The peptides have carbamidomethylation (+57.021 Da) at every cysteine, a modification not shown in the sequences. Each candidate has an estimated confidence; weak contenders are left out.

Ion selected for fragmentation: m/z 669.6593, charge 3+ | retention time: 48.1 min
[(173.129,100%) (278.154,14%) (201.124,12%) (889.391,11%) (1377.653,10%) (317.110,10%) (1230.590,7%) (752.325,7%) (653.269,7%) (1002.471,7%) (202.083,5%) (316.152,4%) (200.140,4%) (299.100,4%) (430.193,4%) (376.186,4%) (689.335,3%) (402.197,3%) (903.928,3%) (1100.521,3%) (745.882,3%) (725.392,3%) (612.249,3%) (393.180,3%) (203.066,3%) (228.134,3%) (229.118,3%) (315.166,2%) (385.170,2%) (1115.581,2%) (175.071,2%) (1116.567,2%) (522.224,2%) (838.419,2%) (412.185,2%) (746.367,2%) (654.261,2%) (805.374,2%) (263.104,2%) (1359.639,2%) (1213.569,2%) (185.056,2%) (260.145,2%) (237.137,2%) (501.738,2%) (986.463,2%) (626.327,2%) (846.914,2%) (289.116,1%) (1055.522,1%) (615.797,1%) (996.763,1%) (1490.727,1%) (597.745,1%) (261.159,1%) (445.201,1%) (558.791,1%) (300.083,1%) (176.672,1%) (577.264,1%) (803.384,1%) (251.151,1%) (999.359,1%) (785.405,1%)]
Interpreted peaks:
173.129 → a2
175.071 → int. DS-CO
185.056 → int. DS-H2O
200.140 → int. NI-CO
201.124 → b2
202.083 → int. SN
203.066 → int. DS
228.134 → int. NI
229.118 → int. ID
237.137 → int. HV
251.151 → int. LH
260.145 → y2-H2O
261.159 → int. IF
263.104 → int. FD
278.154 → y2
299.100 → int. DSN-H2O
315.166 → int. SNI
316.152 → b3
317.110 → int. DSN
376.186 → int. IFD
385.170 → b4-H2O
393.180 → y3
430.193 → int. IDSN
445.201 → y7²⁺
501.738 → y8²⁺
522.224 → y4
615.797 → y10²⁺
653.269 → y5
689.335 → y11²⁺
745.882 → y12²⁺
752.325 → y6
889.391 → y7
903.928 → y15²⁺
1002.471 → y8
1213.569 → y10-NH3
1230.590 → y10
1359.639 → y11-H2O
1377.653 → y11
1490.727 → y12
Candidate sequences:
- SIDSNIFDLLHVMEDMK, probability 99%
Modifications: none
Chemical formula: C87H139N21O29S2
Calculated monoisotopic mass: 2005.9489 Da
Precursor mass error: +3.6 ppm
Intensity explained: 85%
Cleavages seen: 12 of 16
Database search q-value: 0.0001
Neutral mass: 2005.956 Da
Order not fixed by the main ion series: S1-I2, S4-N5, D8-L9, M16-K17

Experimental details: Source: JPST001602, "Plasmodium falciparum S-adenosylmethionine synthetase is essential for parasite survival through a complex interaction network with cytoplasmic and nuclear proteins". Sample conditions: organism: Plasmodium falciparum; strain: NF54; extract: streptavidin pull-down of biotinylated proteins; method: nanoLC-MS/MS Orbitrap Exploris 480 DDA positive mode. Proteolysis was carried out with trypsin. Peptides were fragmented with HCD.